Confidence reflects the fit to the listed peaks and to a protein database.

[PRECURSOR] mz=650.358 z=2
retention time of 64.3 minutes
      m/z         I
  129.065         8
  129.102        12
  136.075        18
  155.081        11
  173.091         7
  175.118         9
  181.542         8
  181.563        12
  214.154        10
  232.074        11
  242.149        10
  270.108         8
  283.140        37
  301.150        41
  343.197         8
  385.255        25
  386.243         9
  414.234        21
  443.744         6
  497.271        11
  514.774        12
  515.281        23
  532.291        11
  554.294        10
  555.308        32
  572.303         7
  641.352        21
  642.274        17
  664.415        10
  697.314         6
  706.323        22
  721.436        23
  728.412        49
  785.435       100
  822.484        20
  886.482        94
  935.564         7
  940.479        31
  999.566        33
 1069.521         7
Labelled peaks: {"175.118": "y1", "385.255": "y3", "532.291": "y4", "728.412": "y6", "785.435": "y7", "886.482": "y8", "443.744": "y8^2", "999.566": "y9", "173.091": "b2", "301.150": "b3", "414.234": "b4", "515.281": "b5", "572.303": "b6", "664.415": "y6-64", "721.436": "y7-64", "822.484": "y8-64", "935.564": "y9-64", "555.308": "y10-18^2", "155.081": "b2-18", "283.140": "b3-18", "497.271": "b5-18", "554.294": "b6-18", "641.352": "precursor-18^2", "214.154": "internal-QL-28", "242.149": "internal-QL", "343.197": "internal-TQL"}
Peptide candidates:
1) ATQLTGPVM(ox)PIR (98%)
Elemental formula: C56H98N16O17S; Theoretical neutral mass: 1298.7017 Da; Bonds covered: 8 of 11; Specificity: one end was not made by the enzyme; Stretches of unproven order: A1-T2, P7-V8, P10-I11

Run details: Sample: Mus musculus. Protease used: trypsin. Instrument and fragmentation method: LTQ Orbitrap Elite, HCD.